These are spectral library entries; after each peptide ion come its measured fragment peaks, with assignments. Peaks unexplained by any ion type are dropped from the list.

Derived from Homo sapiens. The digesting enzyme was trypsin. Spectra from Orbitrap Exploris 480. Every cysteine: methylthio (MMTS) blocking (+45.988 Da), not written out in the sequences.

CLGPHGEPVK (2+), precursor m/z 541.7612
529.289 ... 100.0 [y5]
235.094 ... 60.0 [a2]
147.112 ... 42.8 [y1]
820.435 ... 42.1 [y8]
130.086 ... 39.3 [y1-NH3]
740.287 ... 36.6 [b7]
763.415 ... 20.8 [y7]
ID confidence: very strong

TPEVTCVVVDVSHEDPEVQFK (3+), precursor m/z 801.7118
988.958 ... 100.0 [y17²⁺]
747.405 ... 88.9 [y6]
328.150 ... 60.4 [b3]
199.110 ... 55.1 [b2]
1038.492 ... 54.4 [y18²⁺]
768.028 ... 52.0 [y20³⁺]
1215.565 ... 50.9 [y10]
227.103 ... 47.1 [internal PE]
938.434 ... 43.1 [y16²⁺]
171.115 ... 41.9 [a2]
1103.014 ... 41.0 [y19²⁺]
814.402 ... 38.6 [y14²⁺]
1128.524 ... 31.9 [y9]
1429.662 ... 31.6 [y12]
764.867 ... 28.9 [y13²⁺]
294.181 ... 28.7 [y2]
991.473 ... 26.6 [y8]
427.219 ... 26.1 [b4]
326.171 ... 24.5 [internal PEV]
1528.729 ... 24.4 [y13]
350.121 ... 18.6 [internal VTC]
564.770 ... 18.6 [y9²⁺]
449.190 ... 17.3 [internal VTCV]
422.242 ... 16.7 [y3]
147.111 ... 16.0 [y1]
862.432 ... 15.9 [y7]
657.820 ... 15.6 [y11²⁺]
399.225 ... 15.0 [a4]
715.334 ... 15.0 [y12²⁺]
521.310 ... 14.5 [y4]
608.289 ... 14.5 [y10²⁺]
776.335 ... 13.9 [b7]
1314.629 ... 13.6 [y11]
102.054 ... 13.5 [immonium E]
110.071 ... 12.0 [immonium H]
310.140 ... 11.7 [b3-H2O]
979.958 ... 11.7 [y17-H2O²⁺]
120.080 ... 11.3 [immonium F]
129.101 ... 10.9 [y1-H2O]
201.124 ... 10.6 [internal VT]
875.404 ... 10.6 [b8]
941.908 ... 10.5 [b17²⁺]
1627.801 ... 10.5 [y14]
409.209 ... 10.5 [b4-H2O]
795.707 ... 9.2 [p-H2O³⁺]
251.052 ... 9.0 [internal TC]
828.868 ... 9.0 [b15²⁺]
1094.016 ... 8.4 [y19-H2O²⁺]
675.283 ... 7.8 [internal PEVTCV]
405.211 ... 7.1 [y3-NH3]
528.265 ... 7.0 [b5]
ID confidence: very strong

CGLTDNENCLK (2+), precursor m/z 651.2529
982.392 ... 100.0 [y8]
881.345 ... 60.4 [y7]
766.325 ... 42.1 [y6]
207.026 ... 24.3 [b2]
147.113 ... 22.0 [y1]
129.101 ... 19.9 [y1-H2O]
215.139 ... 15.1 [internal LT]
122.009 ... 12.8 [a1]
130.084 ... 12.7 [y1-NH3]
409.195 ... 12.0 [y3]
320.108 ... 11.5 [b3]
260.194 ... 9.3 [y2]
568.242 ... 7.9 [y10-NH3²⁺]
ID confidence: very strong